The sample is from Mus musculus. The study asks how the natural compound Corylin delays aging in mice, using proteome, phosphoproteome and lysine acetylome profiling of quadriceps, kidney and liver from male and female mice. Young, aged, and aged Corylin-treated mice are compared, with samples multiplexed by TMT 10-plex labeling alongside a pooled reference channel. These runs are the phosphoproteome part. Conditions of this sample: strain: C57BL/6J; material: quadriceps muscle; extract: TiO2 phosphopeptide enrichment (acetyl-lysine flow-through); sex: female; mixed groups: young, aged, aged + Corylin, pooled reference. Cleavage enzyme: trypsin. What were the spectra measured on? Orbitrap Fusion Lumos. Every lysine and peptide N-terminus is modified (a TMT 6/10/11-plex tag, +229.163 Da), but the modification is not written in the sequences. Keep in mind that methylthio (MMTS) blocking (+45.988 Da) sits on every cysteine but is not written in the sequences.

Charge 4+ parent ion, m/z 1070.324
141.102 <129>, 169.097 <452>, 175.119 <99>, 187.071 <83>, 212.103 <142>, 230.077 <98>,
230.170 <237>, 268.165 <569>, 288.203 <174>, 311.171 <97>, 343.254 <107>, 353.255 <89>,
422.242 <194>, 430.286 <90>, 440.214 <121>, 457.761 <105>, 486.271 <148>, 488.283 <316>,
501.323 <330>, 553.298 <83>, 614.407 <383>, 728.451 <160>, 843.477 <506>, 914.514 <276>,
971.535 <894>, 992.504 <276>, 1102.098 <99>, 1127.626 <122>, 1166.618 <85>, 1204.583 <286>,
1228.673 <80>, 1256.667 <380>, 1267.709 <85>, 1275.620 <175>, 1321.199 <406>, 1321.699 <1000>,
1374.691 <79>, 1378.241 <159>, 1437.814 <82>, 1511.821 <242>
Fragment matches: 1321.699 = y21++, 971.535 = b8+, 268.165 = int. PAV, 843.477 = b6+, 169.097 = int. PA, 614.407 = b4+, 1256.667 = b11+, 501.323 = b3+, 488.283 = y4+, 1204.583 = y10+, 914.514 = b7+, 992.504 = y8+, 1511.821 = y25++, 230.170 = whole tag, 1275.620 = y11+, 288.203 = y2+, 728.451 = b5+, 1378.241 = y22++, 141.102 = int. PA-CO, 1127.626 = b10+, 343.254 = b1+, 175.119 = y1+, 230.077 = int. ND, 430.286 = b2+, 187.071 = int. DA, 1228.673 = a11+, 1374.691 = y12+
ID: ISAINDAGVGEPAVIPN[Deamidated]VEIVEKEVAPDFELDAELR
Posterior probability: 50%
Next best: ISAINDAGVGEPAVIPNVEIVEKEVAPDFELDAELR isolated at M+1 [15%]
Either deamidation, or the instrument picked a heavier isotope.